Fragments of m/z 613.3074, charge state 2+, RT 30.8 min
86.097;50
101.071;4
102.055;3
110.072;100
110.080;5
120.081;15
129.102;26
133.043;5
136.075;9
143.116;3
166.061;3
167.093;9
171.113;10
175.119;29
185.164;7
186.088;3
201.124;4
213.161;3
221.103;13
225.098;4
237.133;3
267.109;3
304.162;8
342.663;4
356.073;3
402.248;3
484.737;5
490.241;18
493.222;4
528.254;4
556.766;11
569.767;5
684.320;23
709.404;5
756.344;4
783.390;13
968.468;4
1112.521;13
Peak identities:
mz,ion
86.097,imm. L/I
101.071,imm. Q
102.055,imm. E
110.072,imm. H
143.116,a2
171.113,b2
175.119,y1
186.088,int. GQ
304.162,y2
484.737,y7^2
490.241,y3
528.254,y8^2
556.766,y9^2
684.320,y4
783.390,y5
968.468,y7
1112.521,y9
Suggested sequence: IGSGQVH[Carbamidomethyl]WER [fairly high, 90%]
Monoisotopic mass: 1224.6000 Da
Mass error: +0.2 ppm
Intensity explained: 69%
Bond coverage: 8 of 9
Residues the ladder does not order: G4-Q5

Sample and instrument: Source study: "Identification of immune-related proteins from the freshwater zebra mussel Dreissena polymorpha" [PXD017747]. The specimen is from Dreissena polymorpha. Proteolysis: trypsin. MS used: Q Exactive HF.